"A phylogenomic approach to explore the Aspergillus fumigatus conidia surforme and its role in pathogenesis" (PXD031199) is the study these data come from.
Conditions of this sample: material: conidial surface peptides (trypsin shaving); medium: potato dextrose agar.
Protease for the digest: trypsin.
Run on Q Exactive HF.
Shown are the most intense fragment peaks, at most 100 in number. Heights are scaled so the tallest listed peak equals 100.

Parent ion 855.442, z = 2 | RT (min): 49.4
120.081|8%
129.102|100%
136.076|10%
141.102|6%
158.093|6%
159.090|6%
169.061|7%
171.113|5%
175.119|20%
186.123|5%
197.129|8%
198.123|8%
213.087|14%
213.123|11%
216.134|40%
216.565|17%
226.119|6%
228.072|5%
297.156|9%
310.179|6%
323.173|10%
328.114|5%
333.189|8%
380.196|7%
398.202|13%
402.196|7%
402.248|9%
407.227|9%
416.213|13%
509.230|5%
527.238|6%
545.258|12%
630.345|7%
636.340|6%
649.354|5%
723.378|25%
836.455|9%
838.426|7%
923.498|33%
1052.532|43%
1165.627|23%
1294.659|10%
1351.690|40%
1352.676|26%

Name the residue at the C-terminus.
Arginine [R].

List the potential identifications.
- (+42.01)-TSKGEIESLSAYGVAR (very strong, 98%)

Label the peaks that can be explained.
{"136.076": "imm(Y)", "158.093": "y1-NH3", "171.113": "int(VA)", "175.119": "y1", "186.123": "int(KG)", "198.123": "int(SK-H2O)", "213.087": "b2-H2O", "216.134": "int(SK)", "398.202": "b4-H2O", "402.196": "int(SKGE)", "402.248": "y4", "416.213": "b4", "527.238": "b5-H2O", "545.258": "b5", "636.340": "y6", "723.378": "y7", "836.455": "y8", "923.498": "y9", "1052.532": "y10", "1165.627": "y11", "1294.659": "y12", "1351.690": "y13"}

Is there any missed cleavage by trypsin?
The sequence shows 1: after K3.

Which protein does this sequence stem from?
Probable phosphoketolase 1 (IFM46972_01347, A0A8H3N5T7, Aspergillus udagawae), residues 2 to 17; the same sequence is also encoded elsewhere (other genes: 6).

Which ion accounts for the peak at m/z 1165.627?
Peak m/z 1165.627 -> y11: the last 11 residues (IESLSAYGVAR), charge 1+.

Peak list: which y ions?
y1, y4, y6, y7, y8, y9, y10, y11, y12 and y13.